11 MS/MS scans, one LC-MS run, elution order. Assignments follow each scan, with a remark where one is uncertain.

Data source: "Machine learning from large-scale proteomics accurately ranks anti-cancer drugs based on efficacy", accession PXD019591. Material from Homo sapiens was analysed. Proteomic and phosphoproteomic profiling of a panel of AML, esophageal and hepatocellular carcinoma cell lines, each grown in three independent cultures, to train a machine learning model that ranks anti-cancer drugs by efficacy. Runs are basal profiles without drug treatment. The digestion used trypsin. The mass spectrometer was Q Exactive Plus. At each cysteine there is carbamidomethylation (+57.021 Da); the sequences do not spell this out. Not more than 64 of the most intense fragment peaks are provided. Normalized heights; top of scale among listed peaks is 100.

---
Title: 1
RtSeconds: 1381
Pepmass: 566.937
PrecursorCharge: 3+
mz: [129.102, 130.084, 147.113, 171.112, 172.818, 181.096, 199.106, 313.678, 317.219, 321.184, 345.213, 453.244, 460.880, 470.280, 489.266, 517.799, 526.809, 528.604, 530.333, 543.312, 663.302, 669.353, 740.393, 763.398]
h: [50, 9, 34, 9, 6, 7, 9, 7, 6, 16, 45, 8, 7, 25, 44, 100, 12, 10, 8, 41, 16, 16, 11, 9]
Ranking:
* KSVSSPTSSNT[Phospho]PTPTK, 75%
* KSVSSPTSS[Phospho]NTPTPTK, 5%
* KSVSSPTS[Phospho]SNTPTPTK, 5%
Annotated peaks (top candidate): y1-18 (129.102), y1-17 (130.084), y1 (147.113), b2-17 (199.106), y6-98^2+ (313.678), y3 (345.213), b5 (489.266), y5 (543.312), b7-18 (669.353), y7-98 (740.393)

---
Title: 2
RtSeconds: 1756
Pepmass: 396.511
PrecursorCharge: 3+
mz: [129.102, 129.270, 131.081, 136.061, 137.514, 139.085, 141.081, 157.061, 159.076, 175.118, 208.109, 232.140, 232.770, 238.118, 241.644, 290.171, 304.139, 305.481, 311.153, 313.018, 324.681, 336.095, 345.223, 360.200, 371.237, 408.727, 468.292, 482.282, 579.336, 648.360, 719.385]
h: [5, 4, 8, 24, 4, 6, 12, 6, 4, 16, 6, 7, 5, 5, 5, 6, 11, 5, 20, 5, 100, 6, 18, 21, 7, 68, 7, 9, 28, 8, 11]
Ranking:
* ASDPAS[Phospho]PHIGR, 99%
Annotated peaks: a2 (131.081), b2 (159.076), y1 (175.118), y2 (232.140), y4^2+ (241.644), y5^2+ (290.171), y8^3+ (305.481), y6-98^2+ (324.681), internal PAS[Phospho] (336.095), y3 (345.223), y7-98^2+ (360.200), y8-98^2+ (408.727), y4 (482.282), y5 (579.336), y6-98 (648.360), y7-98 (719.385)

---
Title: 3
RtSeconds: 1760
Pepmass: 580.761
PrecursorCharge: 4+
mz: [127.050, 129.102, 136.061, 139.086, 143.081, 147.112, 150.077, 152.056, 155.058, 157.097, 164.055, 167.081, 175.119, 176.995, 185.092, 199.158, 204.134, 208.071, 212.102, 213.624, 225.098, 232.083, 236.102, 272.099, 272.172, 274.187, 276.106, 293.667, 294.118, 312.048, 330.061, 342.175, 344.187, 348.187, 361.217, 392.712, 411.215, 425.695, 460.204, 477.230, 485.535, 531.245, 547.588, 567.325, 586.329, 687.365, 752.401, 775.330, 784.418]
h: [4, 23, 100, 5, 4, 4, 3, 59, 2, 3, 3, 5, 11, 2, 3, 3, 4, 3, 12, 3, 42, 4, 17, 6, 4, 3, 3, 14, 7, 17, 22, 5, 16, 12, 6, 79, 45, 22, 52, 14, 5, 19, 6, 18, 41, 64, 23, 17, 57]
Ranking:
* SHS[Phospho]FSTHSGDKPSTPPIEGSGK, 30%
* SHSFSTHSGDKPST[Phospho]PPIEGSGK, 15%
* SHSFSTHS[Phospho]GDKPSTPPIEGSGK, 10%
* SHSFS[Phospho]THSGDKPSTPPIEGSGK, 10%
Annotated peaks (top candidate): y1-18 (129.102), y1 (147.112), y2 (204.134), b2 (225.098), b3-98 (294.118), y7^2+ (344.187), y4 (348.187), y8^2+ (392.712), y5-17 (460.204), y5 (477.230), y7 (687.365), y8 (784.418)

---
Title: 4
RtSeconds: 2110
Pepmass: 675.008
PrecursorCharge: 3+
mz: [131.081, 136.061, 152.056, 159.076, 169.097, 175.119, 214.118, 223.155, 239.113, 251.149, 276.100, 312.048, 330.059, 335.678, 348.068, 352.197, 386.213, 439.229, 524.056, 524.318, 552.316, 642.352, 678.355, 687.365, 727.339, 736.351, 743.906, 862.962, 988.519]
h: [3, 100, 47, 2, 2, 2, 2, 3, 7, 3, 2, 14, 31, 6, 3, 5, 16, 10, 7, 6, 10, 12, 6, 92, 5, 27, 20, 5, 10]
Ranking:
* VTTHIPQTPVRPET[Phospho]PNR, 60%
* VTTHIPQT[Phospho]PVRPETPNR, 30%
Annotated peaks (top candidate): y1 (175.119), internal HI-28 (223.155), internal TH (239.113), internal HI (251.149), internal THI (352.197), y3 (386.213), b4 (439.229), a5 (524.318), b5 (552.316), p-98^3+ (642.352), y12-98^2+ (687.365), y12^2+ (736.351), y13-98^2+ (743.906), y15-98^2+ (862.962)

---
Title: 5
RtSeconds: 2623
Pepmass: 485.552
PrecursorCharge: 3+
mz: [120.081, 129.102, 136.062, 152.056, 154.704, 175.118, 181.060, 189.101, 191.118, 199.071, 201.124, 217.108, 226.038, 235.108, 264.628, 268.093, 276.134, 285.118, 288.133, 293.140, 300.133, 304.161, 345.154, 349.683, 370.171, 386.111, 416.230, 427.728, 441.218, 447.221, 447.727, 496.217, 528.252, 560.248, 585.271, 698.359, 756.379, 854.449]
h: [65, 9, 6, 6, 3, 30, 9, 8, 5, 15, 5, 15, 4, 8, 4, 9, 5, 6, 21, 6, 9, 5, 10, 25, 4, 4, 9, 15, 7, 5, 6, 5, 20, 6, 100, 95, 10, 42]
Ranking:
* SQS[Phospho]FAGVLGSHER, 90%
* S[Phospho]QSFAGVLGSHER, 10%
Annotated peaks (top candidate): imm(F) (120.081), y1 (175.118), b2-17 (199.071), y4^2+ (264.628), internal FAG (276.134), b3-98 (285.118), y5^2+ (293.140), y2 (304.161), y6^2+ (349.683), internal S[Phospho]FA (386.111), y8^2+ (427.728), y3 (441.218), y4 (528.252), b6-98 (560.248), y5 (585.271), y6 (698.359), y8 (854.449)

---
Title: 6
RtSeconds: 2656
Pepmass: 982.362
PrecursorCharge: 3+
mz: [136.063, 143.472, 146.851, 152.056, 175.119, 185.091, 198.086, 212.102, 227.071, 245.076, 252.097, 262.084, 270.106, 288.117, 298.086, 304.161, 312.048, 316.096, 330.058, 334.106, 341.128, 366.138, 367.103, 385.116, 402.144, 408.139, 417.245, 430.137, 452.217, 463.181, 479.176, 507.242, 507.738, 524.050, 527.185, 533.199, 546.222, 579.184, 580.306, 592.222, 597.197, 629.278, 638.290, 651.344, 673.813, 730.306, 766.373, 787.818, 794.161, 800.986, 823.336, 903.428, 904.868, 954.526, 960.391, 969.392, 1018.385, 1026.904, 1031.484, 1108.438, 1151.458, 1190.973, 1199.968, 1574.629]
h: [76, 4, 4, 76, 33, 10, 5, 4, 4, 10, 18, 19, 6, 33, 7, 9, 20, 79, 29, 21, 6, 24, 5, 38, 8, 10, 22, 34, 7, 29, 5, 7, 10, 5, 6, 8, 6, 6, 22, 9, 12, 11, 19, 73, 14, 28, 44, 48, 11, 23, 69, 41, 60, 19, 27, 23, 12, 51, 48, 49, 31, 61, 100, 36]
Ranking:
* EGM[Oxidation]NPSYDEYADS[Phospho]DEDQHDAYLER, 99%
Annotated peaks: y1 (175.119), internal PS (185.091), internal NP (212.102), internal DE (245.076), internal M[Oxidation]N (262.084), b3-64 (270.106), y2 (304.161), b3-18 (316.096), b3 (334.106), internal YDE (408.139), y3 (417.245), b4-18 (430.137), y7^2+ (452.217), internal PSYD (463.181), internal DEYA (479.176), y8-18^2+ (507.242), y8-17^2+ (507.738), b5-18 (527.185), y4 (580.306), internal PSYDE (592.222), y10-18^2+ (629.278), y5 (651.344), y12-98^2+ (730.306), y6 (766.373), y13-98^2+ (787.818), y14-98^2+ (823.336), y7 (903.428), y15-98^2+ (904.868), y16-98^2+ (969.392), y16^2+ (1018.385), y17-98^2+ (1026.904), y8 (1031.484), y18-98^2+ (1108.438), y13-98 (1574.629)

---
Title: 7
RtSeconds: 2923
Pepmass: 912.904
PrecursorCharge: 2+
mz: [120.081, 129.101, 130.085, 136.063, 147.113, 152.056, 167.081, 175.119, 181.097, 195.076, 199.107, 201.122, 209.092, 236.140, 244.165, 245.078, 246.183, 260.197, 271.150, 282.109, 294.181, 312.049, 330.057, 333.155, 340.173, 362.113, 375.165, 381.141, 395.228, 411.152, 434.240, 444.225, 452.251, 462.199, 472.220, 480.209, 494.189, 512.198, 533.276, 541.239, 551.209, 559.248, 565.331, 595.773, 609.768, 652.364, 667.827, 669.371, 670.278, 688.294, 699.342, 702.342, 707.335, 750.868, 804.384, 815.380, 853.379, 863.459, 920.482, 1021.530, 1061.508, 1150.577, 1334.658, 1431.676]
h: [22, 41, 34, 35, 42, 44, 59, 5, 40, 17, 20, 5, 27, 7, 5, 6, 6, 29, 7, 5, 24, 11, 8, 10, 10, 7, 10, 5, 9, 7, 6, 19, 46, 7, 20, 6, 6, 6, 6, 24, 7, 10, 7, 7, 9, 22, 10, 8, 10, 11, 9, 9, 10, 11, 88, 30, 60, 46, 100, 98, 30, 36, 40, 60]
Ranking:
* EPPS[Phospho]PSETGPNSLGTFK, 99%
Annotated peaks: imm(F) (120.081), y1-18 (129.101), y1-17 (130.085), y1 (147.113), a2 (199.107), internal SL (201.122), b2-18 (209.092), y2 (294.181), internal PPS[Phospho] (362.113), y3 (395.228), y4-18 (434.240), y4 (452.251), y5 (565.331), y6 (652.364), y13^2+ (667.827), y14-98^2+ (702.342), y15-98^2+ (750.868), y8 (863.459), y9 (920.482), y10 (1021.530), y11 (1150.577), y13 (1334.658)

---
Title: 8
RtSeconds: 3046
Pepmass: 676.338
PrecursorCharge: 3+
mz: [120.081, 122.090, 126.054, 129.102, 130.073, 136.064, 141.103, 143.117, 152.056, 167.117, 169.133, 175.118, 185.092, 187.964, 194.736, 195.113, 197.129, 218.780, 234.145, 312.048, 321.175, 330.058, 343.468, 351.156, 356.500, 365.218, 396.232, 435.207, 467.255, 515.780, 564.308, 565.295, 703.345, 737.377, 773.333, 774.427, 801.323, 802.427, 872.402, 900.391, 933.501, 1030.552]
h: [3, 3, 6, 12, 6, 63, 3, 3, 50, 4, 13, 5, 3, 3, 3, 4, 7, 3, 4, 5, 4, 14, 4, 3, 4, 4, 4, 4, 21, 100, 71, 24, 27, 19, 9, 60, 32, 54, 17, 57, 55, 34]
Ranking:
* ARVS[Phospho]SGYVPPPVATPFSSK, 65%
* ARVSS[Phospho]GYVPPPVATPFSSK, 30%
Annotated peaks (top candidate): imm(F) (120.081), y1-18 (129.102), internal PP-28 (167.117), internal VP-28 (169.133), internal PP (195.113), internal VP (197.129), y2 (234.145), y3 (321.175), internal PPVA (365.218), b4-98 (396.232), y9^2+ (467.255), y10^2+ (515.780), y11^2+ (564.308), y5 (565.295), b7-98 (703.345), y7 (737.377), a7 (773.333), b7 (801.323), b8-98 (802.427), a8 (872.402), b8 (900.391), y9 (933.501), y10 (1030.552)

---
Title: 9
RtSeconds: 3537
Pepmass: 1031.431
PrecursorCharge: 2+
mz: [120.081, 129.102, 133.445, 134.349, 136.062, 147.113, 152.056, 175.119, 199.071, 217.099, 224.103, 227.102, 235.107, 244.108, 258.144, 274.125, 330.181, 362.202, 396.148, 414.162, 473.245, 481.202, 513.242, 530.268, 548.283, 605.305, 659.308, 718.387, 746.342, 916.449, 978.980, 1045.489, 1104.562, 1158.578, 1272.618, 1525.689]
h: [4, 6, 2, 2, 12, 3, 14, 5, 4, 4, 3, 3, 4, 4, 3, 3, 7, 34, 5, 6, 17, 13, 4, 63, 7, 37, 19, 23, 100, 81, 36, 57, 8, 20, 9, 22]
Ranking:
* FSLCS[Phospho]DNLEGISEGPSNR, 95%
Annotated peaks: imm(F) (120.081), y1 (175.119), b2-18 (217.099), b2 (235.107), internal GIS (258.144), b3-18 (330.181), y4 (473.245), y5-17 (513.242), y5 (530.268), y6 (659.308), y7 (746.342), y9 (916.449), y10 (1045.489), y11 (1158.578), y12 (1272.618)

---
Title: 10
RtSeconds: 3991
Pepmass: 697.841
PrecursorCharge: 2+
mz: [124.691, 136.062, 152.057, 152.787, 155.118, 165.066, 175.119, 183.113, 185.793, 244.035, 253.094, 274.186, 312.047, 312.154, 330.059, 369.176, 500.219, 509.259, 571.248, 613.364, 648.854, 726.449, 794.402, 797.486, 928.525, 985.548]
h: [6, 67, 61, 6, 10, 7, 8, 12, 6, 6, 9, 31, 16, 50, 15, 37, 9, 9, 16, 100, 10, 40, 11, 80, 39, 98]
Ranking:
* S[Phospho]LEGMALPLEVR, 99%
Annotated peaks: y1 (175.119), b2-98 (183.113), a2 (253.094), y2 (274.186), b3-98 (312.154), b4-98 (369.176), b5-98 (500.219), b6-98 (571.248), y5 (613.364), p-98^2+ (648.854), y6 (726.449), y7 (797.486), y8 (928.525), y9 (985.548)

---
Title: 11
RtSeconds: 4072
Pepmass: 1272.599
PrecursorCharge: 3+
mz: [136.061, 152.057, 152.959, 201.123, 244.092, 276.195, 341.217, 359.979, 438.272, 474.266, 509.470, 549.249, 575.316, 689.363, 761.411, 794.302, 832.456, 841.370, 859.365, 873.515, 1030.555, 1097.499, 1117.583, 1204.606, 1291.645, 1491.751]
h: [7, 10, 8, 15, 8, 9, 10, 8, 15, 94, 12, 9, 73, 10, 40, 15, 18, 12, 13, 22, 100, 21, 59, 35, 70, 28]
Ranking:
* DISAQEGASPASLMAMGTTS[Phospho]PQLSLSSSPTASVTPTTR, 50%
* DISAQEGASPAS[Phospho]LMAMGTTSPQLSLSSSPTASVTPTTR, 10%
* DISAQEGAS[Phospho]PASLMAMGTTSPQLSLSSSPTASVTPTTR, 10%
* DISAQEGASPASLMAMGTT[Phospho]SPQLSLSSSPTASVTPTTR, 5%
Annotated peaks (top candidate): a2 (201.123), y4 (474.266), y5 (575.316), y7 (761.411), y8 (832.456), b9-18 (841.370), b9 (859.365), y10 (1030.555), y11 (1117.583), y12 (1204.606), y13 (1291.645), y15 (1491.751)